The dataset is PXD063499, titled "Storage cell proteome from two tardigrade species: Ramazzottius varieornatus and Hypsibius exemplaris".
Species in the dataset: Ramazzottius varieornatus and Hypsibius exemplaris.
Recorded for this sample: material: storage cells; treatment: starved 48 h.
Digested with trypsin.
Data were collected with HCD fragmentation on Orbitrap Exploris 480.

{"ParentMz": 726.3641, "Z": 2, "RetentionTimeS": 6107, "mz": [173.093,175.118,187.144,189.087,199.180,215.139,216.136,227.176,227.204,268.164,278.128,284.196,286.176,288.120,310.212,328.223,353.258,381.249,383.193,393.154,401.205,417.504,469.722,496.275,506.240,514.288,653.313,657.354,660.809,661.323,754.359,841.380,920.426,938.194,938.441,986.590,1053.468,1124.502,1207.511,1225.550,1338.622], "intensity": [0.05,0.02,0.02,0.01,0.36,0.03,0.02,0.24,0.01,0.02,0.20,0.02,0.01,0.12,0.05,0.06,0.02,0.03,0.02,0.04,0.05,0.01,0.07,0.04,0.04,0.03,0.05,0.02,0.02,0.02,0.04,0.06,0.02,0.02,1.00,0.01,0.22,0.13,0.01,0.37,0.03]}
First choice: ILTADPSTFIDCR
Confidence: confident, 99%
PTMs: none; Calculated mass: 1450.7126 Da; Share of listed intensity explained: 96%; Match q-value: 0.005; Protein match: SRCR domain-containing protein (RvY_05618-1, A0A1D1UVN0); Protein positions: 32-44; Protein's organism: Ramazzottius varieornatus; Precursor neutral mass: 1450.714 Da; Residues the ladder does not order: none
Matched peaks: 173.093: internal-TA, 175.118: y_1, 187.144: internal-LT-CO, 189.087: internal-ST, 199.180: a_2, 215.139: internal-LT, 227.176: b_2, 268.164: internal-LTA-H2O, 278.128: y_2, 286.176: internal-LTA, 288.120: internal-TAD, 310.212: b_3-H2O, 328.223: b_3, 381.249: b_4-H2O, 393.154: y_3, 401.205: internal-LTAD, 469.722: y_8^2, 496.275: b_5-H2O, 506.240: y_4, 514.288: b_5, 653.313: y_5, 660.809: y_12-H2O^2, 661.323: internal-PSTFID, 754.359: y_6, 841.380: y_7, 920.426: y_8-H2O, 938.441: y_8, 1053.468: y_9, 1124.502: y_10, 1225.550: y_11, 1338.622: y_12